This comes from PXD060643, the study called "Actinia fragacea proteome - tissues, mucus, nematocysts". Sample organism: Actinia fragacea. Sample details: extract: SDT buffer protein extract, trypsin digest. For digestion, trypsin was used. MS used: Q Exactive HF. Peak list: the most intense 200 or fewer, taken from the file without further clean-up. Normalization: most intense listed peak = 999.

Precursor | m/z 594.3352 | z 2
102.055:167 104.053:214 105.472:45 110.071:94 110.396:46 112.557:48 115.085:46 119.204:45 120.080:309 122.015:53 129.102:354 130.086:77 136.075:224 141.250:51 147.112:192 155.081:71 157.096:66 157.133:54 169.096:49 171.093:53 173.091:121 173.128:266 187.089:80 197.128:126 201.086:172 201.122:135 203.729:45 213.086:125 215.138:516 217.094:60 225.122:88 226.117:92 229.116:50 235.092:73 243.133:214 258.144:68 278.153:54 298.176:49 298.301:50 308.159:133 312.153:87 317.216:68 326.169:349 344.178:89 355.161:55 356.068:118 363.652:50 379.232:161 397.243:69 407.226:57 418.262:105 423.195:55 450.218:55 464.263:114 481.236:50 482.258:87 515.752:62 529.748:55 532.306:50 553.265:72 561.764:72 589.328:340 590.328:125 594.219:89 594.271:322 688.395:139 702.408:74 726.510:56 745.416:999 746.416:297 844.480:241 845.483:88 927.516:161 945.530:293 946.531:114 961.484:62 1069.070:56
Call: ELTVGVGNTGIK (very strong, 99%)
Mods: none
Monoisotopic mass: 1186.6558 Da
Share of listed intensity explained: 57%
Cleavages seen: 9 of 11
Peaks accounted for: 102.055 (a(1)), 129.102 (y(1)-H2O), 130.086 (y(1)-NH3), 147.112 (y(1)), 157.096 (internal VG), 173.128 (internal TV-CO), 201.122 (internal TV), 215.138 (a(2)), 225.122 (b(2)-H2O), 243.133 (b(2)), 258.144 (internal TVG), 317.216 (y(3)), 326.169 (b(3)-H2O), 344.178 (b(3)), 418.262 (y(4)), 464.263 (y(10)-H2O++), 482.258 (b(5)-H2O), 532.306 (y(5)), 589.328 (y(6)), 590.328 (y(6) iso1), 688.395 (y(7)), 745.416 (y(8)), 746.416 (y(8) iso1), 844.480 (y(9)), 845.483 (y(9) iso1), 927.516 (y(10)-H2O), 945.530 (y(10)), 946.531 (y(10) iso1)